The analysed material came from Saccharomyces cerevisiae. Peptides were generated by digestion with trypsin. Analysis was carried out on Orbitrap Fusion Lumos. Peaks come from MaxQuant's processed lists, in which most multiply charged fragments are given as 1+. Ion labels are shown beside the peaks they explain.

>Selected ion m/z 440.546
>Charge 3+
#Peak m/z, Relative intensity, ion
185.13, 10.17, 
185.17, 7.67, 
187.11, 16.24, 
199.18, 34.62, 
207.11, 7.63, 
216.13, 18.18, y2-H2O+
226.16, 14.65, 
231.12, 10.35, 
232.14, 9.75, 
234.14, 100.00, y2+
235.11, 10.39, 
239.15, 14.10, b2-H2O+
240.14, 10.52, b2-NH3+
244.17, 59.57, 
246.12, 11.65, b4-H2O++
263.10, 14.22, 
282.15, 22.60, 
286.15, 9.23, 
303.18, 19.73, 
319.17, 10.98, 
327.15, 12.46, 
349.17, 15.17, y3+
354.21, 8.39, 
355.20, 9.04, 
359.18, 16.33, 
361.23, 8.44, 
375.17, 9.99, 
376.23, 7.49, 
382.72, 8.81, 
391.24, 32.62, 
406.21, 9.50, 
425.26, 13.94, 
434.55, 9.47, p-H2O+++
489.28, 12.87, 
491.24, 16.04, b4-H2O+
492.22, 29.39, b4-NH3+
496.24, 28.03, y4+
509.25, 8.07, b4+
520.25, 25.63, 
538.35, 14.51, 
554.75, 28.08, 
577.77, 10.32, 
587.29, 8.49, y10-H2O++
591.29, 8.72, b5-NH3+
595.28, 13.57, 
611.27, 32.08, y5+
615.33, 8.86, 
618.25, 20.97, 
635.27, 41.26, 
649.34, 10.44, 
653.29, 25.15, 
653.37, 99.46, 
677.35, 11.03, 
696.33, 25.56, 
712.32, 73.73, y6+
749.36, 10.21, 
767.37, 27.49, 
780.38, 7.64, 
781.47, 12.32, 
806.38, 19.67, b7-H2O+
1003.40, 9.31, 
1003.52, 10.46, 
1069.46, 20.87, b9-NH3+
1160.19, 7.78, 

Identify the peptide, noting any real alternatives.
QKHDVTDFDSK
Reliability: near certain

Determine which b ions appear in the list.
b4.

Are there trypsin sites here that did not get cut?
Yes: after K2 (1 in all).